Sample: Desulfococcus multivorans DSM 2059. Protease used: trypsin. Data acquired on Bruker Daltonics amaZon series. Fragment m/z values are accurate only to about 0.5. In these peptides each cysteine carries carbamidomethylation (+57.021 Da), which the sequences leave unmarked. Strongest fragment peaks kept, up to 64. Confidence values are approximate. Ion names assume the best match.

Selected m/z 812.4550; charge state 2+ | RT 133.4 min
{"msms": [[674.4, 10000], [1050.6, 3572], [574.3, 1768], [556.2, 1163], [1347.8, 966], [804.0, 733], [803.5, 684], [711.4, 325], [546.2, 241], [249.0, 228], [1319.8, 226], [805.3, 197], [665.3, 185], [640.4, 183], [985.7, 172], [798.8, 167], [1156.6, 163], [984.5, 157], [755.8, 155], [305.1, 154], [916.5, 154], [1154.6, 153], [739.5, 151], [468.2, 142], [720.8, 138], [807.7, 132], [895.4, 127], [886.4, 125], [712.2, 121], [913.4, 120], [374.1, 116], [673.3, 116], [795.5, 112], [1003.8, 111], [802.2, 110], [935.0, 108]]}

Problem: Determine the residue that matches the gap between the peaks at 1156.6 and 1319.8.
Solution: The two peaks differ by 163.2; this matches tyrosine (Y), residue mass 163.1.

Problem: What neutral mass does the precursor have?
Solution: It comes to 1622.895 Da, via (m/z − 1.00728) × 2.

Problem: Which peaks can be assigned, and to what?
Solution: 468.2 is y4; 640.4 is y6 +TA; 711.4 is y7 +A; 1050.6 is y10 +PEI; 1347.8 is y13 +PSL; 674.4 is y13^2; 574.3 is b5; 984.5 is b9; 1156.6 is b11 +TA; 1319.8 is b12 +Y; 556.2 is b5-H2O; 546.2 is a5; 803.5 is precursor-H2O^2; 712.2 is y7+i

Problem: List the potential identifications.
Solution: IYPSLPEIATAYTGK, 99%